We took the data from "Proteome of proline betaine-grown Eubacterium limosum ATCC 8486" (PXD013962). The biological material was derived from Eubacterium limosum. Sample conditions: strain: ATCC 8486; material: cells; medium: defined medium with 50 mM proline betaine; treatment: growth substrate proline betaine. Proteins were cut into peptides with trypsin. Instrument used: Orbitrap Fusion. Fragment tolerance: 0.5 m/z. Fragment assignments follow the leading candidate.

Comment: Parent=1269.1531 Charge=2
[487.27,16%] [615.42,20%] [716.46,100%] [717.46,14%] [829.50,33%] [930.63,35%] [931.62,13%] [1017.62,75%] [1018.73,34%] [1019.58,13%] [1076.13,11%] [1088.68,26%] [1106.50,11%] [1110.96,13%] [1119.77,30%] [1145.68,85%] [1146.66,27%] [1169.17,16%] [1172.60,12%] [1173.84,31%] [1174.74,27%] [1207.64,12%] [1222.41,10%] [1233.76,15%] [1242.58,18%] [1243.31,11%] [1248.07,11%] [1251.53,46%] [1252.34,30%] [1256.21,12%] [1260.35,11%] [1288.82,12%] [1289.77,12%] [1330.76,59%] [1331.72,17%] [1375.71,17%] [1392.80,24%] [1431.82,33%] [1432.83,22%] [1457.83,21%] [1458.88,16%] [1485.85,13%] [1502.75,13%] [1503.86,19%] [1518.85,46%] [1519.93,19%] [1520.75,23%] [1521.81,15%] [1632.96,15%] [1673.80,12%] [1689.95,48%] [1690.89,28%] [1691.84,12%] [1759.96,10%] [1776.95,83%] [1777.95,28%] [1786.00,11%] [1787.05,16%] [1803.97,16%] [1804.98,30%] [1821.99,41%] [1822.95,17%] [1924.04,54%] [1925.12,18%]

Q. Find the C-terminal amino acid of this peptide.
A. R = arginine.

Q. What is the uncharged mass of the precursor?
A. Evaluating 2 × (m/z − 1.00728) gives 2536.292 Da.

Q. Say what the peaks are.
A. 716.46 is y6; 1145.68 is y11; 1776.95 is y18; 1017.62 is y9; 1330.76 is y13; 1924.04 is y19; 1689.95 is y17; 1518.85 is y15; 1821.99 is b19; 930.63 is y8; 1018.73 is y9 M+1; 829.50 is y7; 1431.82 is y14; 1119.77 is y22^2; 1804.98 is b19-17; 1777.95 is y18 M+1; 1146.66 is y11 M+1; 1088.68 is y10; 1392.80 is b14; 1520.75 is b16; 1432.83 is y14 M+1; 615.42 is y5; 1503.86 is b16-17; 1519.93 is y15 M+1; 1925.12 is y19 M+1; 1331.72 is y13 M+1; 1822.95 is b19 M+1; 1375.71 is b14-17; 487.27 is y4; 1803.97 is b19-18; 1169.17 is y23^2; 1521.81 is b16 M+1; 1632.96 is y16; 717.46 is y6 M+1; 1502.75 is b16-18; 931.62 is y8 M+1; 1019.58 is b10; 1207.64 is b12; 1260.35 is precursor-18^2; 1076.13 is y21^2; 1106.50 is b11; 1759.96 is y18-17

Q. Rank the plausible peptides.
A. {"SLVSNLFSGNSTGQGASTITQQLAR": "firm, 99%"}

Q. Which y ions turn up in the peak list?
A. y4, y5, y6, y7, y8, y9, y10, y11, y13, y14, y15, y16, y17, y18, y19, y21, y22 and y23.

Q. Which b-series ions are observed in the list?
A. b10, b11, b12, b14, b16 and b19.

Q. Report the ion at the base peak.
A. You are looking at y6 at m/z 716.46, which corresponds to the last 6 residues (TQQLAR), charge 1+.

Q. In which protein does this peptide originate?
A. Penicillin-binding protein 1A (PTZ04_04580, A0ABT5UKU9), residues 125 to 149; it is shared, with other genes numbering 2.